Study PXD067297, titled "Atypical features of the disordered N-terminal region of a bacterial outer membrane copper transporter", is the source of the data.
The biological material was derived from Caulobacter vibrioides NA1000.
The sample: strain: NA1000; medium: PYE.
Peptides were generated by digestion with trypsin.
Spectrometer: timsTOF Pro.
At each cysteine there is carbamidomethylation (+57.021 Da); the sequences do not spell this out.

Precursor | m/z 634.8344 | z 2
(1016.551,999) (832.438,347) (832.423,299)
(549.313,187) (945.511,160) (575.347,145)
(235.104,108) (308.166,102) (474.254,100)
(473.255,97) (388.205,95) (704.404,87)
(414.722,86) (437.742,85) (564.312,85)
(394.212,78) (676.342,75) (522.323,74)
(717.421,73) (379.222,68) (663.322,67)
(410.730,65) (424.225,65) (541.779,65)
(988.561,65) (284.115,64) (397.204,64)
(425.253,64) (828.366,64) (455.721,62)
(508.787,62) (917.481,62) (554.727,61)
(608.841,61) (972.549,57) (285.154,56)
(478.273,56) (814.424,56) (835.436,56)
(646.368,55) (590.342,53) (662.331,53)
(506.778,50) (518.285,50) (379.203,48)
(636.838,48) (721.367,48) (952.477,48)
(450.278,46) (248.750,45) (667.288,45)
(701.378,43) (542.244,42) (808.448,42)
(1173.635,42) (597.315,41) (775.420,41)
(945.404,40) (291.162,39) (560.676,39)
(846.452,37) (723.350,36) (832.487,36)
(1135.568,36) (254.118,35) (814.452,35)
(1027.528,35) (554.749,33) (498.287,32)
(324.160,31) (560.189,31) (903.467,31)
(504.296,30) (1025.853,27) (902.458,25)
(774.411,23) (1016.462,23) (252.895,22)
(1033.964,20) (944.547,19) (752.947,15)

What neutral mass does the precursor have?
Subtract 1.00728 from the m/z and multiply the result by 2: 1267.654 Da.

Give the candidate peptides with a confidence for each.
AVAVHAPADLAYA
Reliability: high, 99%
Lower-ranked matches: none in contention

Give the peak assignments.
324.160	y3
1027.528	y10
478.273	b5
549.313	b6
646.368	b7
832.438	b9
945.511	b10
473.255	b10++
1016.551	b11
508.787	b11++
455.721	y9-H2O++
814.424	b9-H2O
988.561	a11

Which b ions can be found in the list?
b5, b6, b7, b9, b10 and b11.

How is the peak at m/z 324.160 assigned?
What appears at m/z 324.160 is y3, namely the last 3 residues (AYA), charge 1+.